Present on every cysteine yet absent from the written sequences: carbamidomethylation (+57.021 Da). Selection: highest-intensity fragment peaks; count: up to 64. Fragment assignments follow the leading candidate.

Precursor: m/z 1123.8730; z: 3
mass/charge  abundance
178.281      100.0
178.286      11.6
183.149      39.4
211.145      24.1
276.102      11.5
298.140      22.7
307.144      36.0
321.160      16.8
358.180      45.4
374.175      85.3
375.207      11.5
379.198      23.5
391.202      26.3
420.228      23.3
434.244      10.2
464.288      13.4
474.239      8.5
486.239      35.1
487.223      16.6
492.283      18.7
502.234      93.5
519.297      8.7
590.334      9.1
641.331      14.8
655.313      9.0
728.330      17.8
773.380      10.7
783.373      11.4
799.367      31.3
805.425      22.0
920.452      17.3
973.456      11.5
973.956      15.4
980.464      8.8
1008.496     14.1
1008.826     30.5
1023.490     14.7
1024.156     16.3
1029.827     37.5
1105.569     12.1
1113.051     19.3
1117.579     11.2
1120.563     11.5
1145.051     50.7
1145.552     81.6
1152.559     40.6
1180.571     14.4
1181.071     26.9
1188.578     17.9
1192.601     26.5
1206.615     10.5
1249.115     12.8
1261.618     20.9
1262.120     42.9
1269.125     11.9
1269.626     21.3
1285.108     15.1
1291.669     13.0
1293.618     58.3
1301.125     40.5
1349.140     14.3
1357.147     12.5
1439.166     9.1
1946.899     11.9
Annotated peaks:
307.14,y2+
420.23,y3+
519.30,y4+
590.33,y5+
805.43,y8+
920.45,y9+
1105.57,y11+
1192.60,y12+
1291.67,y13+
973.46,y19++
1145.05,y22++
1180.57,y23++
1293.62,y25++
1113.05,y22-CH4SO++
1261.62,y25-CH4SO++
1285.11,y25-NH3++
1349.14,y26-NH3++
379.20,b4-NH3+
492.28,b5-NH3+
298.14,internal PEA
358.18,internal PLM[+15.9949]
486.24,internal PLM[+15.9949]Q
641.33,internal PEAPFV
973.96,y19++ isotope
1145.55,y22++ isotope
1181.07,y23++ isotope
1262.12,y25-CH4SO++ isotope
First choice: QAVPLM[+15.9949]QPEAPFVGTGM[+15.9949]EYVSGKDSGAAVICK 90%
Modifications: oxidation on M6 and oxidation on M17
Chemical formula: C146H233N37O48S3
Bonds covered: 13 of 31
Order not fixed by the main ion series: Q1-Q7, P8-E9, P11-V13, G14-Y19, G22-K23, S25-A27, C31-K32

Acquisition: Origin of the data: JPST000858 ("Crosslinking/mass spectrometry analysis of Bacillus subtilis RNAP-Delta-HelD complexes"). Conditions of this sample: organism: Bacillus subtilis; material: purified RNA polymerase complex; genotype: RNAP from helD and rpoE (delta) deletion strain; treatment: delta and HelD added; extract: SEC-enriched crosslinked peptides; fraction: SEC fraction 5. Enzyme: trypsin. Analysis was carried out on Orbitrap Fusion Lumos.